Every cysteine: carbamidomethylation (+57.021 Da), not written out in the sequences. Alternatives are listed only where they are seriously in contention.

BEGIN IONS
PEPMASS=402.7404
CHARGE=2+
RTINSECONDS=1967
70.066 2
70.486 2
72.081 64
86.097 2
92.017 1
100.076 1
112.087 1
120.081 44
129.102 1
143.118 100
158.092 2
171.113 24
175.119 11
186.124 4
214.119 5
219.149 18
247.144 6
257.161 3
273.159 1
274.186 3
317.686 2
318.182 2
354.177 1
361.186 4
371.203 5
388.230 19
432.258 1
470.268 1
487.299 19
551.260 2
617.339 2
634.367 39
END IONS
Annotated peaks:
  175.119 y1
  274.186 y2
  388.230 y3
  487.299 y4
  634.367 y5
  317.686 y5(2+)
  171.113 b2
  318.182 b3
  158.092 y1-17
  257.161 y2-17
  371.203 y3-17
  470.268 y4-17
  617.339 y5-17
  143.118 a2
  186.124 int VN-28
  214.119 int VN
  219.149 int VF-28
  247.144 int VF
  361.186 int FVN
  72.081 imm. V
  112.087 imm. R-17
  120.081 imm. F
Top hit: AVFVNVR
Match confidence: 0.99
Lower-ranked matches: nothing close
Calculated monoisotopic mass: 803.4654 Da | Error: +1.1 ppm | Bond coverage: 5 of 6 | Residues whose order the peaks leave open: A1-V2

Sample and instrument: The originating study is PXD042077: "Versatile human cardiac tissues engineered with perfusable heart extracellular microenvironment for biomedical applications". Origin (species): Sus scrofa domesticus. Decellularized porcine heart extracellular matrix (HEM) hydrogel, used as a scaffold for engineered human cardiac tissues, was profiled by bottom-up proteomics. The design tests reproducibility across production batches from one donor (A#1–A#3) and across different donor hearts (A, B, C). Recorded for this sample: material: decellularized heart extracellular matrix hydrogel. Peptides were generated by digestion with trypsin. Instrument: Q Exactive HF, HCD.